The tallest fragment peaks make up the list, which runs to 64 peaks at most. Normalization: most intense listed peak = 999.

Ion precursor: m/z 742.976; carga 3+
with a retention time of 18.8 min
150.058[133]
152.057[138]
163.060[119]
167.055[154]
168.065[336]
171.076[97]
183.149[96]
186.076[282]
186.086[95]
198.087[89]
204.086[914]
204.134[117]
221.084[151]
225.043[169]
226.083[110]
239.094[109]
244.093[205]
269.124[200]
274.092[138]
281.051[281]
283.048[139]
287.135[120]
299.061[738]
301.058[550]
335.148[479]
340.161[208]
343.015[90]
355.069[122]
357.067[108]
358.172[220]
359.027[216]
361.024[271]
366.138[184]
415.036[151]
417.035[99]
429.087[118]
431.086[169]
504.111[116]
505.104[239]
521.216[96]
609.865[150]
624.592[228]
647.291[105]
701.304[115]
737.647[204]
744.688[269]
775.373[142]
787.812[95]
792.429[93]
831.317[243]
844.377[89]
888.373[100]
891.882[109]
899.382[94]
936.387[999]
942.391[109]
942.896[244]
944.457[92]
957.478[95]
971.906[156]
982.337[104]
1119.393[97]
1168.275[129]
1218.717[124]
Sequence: ENVSSN(+0.98)AAC(+57.02)PDHTPTPNDDGK, outside chance; ENVSSNAAC(+57.02)PDHTPTPN(+0.98)DDGK, outside chance
The site of the modification is ambiguous.
Precursor neutral mass: 2225.906 Da
Fragment annotation (first sequence): 204.134: y2 | 226.083: b2-H2O | 244.093: b2 | 647.291: y12^2+ | 888.373: b17-H2O^2+ | 899.382: y17^2+ | 942.896: y18^2+

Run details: The proteins had been digested by trypsin. Fragmentation was done with HCD.